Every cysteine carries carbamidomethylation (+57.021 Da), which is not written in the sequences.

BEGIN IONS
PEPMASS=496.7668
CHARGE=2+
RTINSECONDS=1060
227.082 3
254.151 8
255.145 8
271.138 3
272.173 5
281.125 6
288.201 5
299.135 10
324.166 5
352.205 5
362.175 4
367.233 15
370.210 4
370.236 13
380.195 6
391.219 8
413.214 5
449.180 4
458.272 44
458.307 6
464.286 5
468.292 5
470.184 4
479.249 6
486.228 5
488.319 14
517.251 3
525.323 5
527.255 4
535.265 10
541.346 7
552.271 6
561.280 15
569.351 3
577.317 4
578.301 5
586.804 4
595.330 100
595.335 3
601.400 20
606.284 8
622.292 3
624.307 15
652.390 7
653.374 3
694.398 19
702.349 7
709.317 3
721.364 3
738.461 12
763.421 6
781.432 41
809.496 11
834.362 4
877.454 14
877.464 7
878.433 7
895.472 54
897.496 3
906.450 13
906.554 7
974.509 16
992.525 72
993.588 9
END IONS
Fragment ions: {"y2": 272.173, "y4": 458.272, "y5": 595.330, "y6": 694.398, "y7": 781.432, "y7^2+": 391.219, "y8": 895.472, "b3": 299.135, "b5": 535.265, "b6": 622.292, "b7": 721.364, "y2-NH3": 255.145, "y5-H2O": 577.317, "y5-NH3": 578.301, "y7-H2O": 763.421, "y8-H2O": 877.464, "b3-H2O": 281.125, "b4-H2O": 380.195, "b5-H2O": 517.251, "a3": 271.138, "precursor": 992.525, "int(SVH)": 324.166}
Potential peptides:
* PNSVHSVPR, very high
Elemental formula: C42H69N15O13 | Calculated mass: 991.5199 Da | Mass error: -0.9 ppm | Backbone bonds with an ion: 7 of 8 | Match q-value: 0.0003 | Organism: Mus musculus | Measured neutral mass: 991.519 Da | Termini: one end was not made by the enzyme | Order not fixed by the main ion series: P8-R9

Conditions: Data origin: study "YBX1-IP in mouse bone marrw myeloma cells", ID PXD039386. Sampled organism(s): Mus musculus. Experimental condition: material: bone marrow myeloma cells; treatment: immunoprecipitation with anti-YBX1 antibody; extract: YBX1 immunoprecipitate, in-gel trypsin digest. Peptides were produced with trypsin as the protease. The spectra come from Q Exactive HF, and fragmentation was by CID.